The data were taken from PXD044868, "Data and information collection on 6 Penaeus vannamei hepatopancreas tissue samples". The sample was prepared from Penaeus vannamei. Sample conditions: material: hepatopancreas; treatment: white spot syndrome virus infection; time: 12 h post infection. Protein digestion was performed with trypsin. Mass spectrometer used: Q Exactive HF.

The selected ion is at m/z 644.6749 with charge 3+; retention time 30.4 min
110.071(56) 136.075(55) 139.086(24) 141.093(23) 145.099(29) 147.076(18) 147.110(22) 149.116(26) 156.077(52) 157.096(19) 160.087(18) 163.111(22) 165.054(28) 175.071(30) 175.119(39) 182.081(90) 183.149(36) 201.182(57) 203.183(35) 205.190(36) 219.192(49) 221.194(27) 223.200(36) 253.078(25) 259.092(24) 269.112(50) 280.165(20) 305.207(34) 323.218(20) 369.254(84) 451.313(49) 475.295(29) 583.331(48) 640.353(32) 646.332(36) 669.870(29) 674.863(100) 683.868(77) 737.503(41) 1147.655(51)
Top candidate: [+304.2054]-K[+304.2054]PDTDGGSPISSY
Certainty: near certain
Mods: an iTRAQ 8-plex tag on the N-terminus and an iTRAQ 8-plex tag on K1
Monoisotopic mass: 1931.0097 Da
Error: -3.6 ppm
Bond coverage: 7 of 12
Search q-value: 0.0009
Species: Penaeus vannamei
Specificity: one end was not made by the enzyme
Annotation: 182.081 (y(1)); 269.112 (y(2)); 737.503 (b(1)); 369.254 (b(1)^2+); 475.295 (b(3)^2+); 583.331 (b(5)^2+); 640.353 (b(7)^2+); 683.868 (b(8)^2+); 1147.655 (b(5)-H2O); 674.863 (b(8)-H2O^2+); 147.076 (int(SS-CO)); 175.071 (int(SS)); 136.075 (immonium Y); 305.207 (whole tag)